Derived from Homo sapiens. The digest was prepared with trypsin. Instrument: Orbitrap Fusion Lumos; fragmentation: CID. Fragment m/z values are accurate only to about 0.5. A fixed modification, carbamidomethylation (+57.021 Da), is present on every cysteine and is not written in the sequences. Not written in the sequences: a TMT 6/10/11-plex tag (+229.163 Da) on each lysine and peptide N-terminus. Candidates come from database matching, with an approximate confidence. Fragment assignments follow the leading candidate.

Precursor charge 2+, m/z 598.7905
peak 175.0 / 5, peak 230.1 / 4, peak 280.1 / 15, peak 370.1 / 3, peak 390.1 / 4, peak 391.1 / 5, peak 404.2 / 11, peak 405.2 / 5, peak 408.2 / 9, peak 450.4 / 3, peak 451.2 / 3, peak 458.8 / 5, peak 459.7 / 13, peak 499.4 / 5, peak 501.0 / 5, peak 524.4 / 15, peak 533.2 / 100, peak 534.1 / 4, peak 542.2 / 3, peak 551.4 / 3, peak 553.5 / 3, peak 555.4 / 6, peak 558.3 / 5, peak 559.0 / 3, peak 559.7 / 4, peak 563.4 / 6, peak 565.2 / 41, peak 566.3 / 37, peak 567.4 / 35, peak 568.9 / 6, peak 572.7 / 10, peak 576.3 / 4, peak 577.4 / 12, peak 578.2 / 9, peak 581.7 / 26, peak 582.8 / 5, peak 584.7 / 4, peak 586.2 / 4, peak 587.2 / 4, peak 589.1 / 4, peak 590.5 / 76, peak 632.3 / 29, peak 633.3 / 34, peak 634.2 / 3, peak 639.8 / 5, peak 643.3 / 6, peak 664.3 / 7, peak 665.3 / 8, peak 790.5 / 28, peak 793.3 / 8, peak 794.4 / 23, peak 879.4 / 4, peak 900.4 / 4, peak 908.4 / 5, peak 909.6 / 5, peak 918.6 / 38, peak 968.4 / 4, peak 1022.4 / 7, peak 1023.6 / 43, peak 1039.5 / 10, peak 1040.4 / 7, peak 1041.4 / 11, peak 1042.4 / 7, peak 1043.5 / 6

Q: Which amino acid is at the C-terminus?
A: The residue is arginine (R).

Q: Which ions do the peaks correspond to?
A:
175.0	y(1)
404.2	y(3)
533.2	y(4)
632.3	y(5)
450.4	b(2)
565.2	b(3)
664.3	b(4)
793.3	b(5)
1022.4	b(7)
879.4	a(6)
534.1	y(4) M+1

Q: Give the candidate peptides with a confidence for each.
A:
1. GYDVENDR, probability 0.95

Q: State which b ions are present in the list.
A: b2, b3, b4, b5 and b7.

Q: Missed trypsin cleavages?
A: The peptide contains none.

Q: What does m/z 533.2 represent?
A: At m/z 533.2 the ion is y(4), which denotes the last 4 residues (ENDR), charge 1+.